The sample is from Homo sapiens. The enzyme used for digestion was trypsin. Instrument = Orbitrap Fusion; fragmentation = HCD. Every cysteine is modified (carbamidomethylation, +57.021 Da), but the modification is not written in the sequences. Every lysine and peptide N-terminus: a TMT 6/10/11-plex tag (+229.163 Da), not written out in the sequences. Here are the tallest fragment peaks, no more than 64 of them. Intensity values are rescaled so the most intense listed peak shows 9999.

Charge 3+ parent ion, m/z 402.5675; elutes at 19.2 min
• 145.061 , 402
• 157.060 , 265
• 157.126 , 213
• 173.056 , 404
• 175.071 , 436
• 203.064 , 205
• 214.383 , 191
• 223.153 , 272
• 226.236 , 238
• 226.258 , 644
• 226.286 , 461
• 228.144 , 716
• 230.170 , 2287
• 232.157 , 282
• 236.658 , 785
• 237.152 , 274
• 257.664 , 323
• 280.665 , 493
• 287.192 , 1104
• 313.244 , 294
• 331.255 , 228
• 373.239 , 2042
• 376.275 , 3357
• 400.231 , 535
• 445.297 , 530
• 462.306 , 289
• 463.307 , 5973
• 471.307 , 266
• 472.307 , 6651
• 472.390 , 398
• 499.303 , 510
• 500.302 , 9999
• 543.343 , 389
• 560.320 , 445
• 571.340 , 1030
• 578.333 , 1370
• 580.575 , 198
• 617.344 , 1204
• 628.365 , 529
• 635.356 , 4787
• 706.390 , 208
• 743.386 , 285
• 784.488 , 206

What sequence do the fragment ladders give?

With a charge of 3+, the precursor at m/z 402.5675 amounts to 1204.681 Da as a neutral molecule.

Take water plus a proton (19.018) as the start and read the y series from the C-terminus:
y1 376.275: +357.257 = K(+229.16)
y2 463.307: +87.032 = S
y3 578.333: +115.026 = D
y4 635.356: +57.023 = G
y5 706.390: +71.034 = A
What is left from the last y ion to MH+: 499.30 = a mass that would fit N + R, after taking off the terminal +229.16

b ladder from the N-terminus, baseline proton = 1.007:
b1 287.192: +286.185 = G with the terminal +229.16
b3 500.302: +213.110 = a mass that would fit G + R, or N + V
b4 571.340: +71.038 = A
b5 628.365: +57.025 = G
b6 743.386: +115.021 = D
Last b ion to MH+ minus water: 444.29 = a mass that would fit K(+229.16) + S

Combined: G[213.110]AGDSK. These steps give only the mass of each gap.

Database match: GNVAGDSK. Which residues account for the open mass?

The gap of 213.110 is NV, calculated 213.111.
The whole peptide comes to 1204.682 Da, against 1204.681 measured.

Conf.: almost certain, 99%
Interpreted peaks:
* 145.06 = internal GD-CO
* 173.06 = internal GD
* 175.07 = internal DS-CO
* 203.06 = internal DS
* 223.15 = y2-H2O++
* 230.17 = tag ion
* 232.16 = y2++
* 280.67 = y3-H2O++
* 287.19 = b1+
* 373.24 = a2+
* 376.28 = y1+
* 445.30 = y2-H2O+
* 463.31 = y2+
* 472.31 = a3+
* 500.30 = b3+
* 543.34 = a4+
* 560.32 = y3-H2O+
* 571.34 = b4+
* 578.33 = y3+
* 617.34 = y4-H2O+
* 628.37 = b5+
* 635.36 = y4+
* 706.39 = y5+
* 743.39 = b6+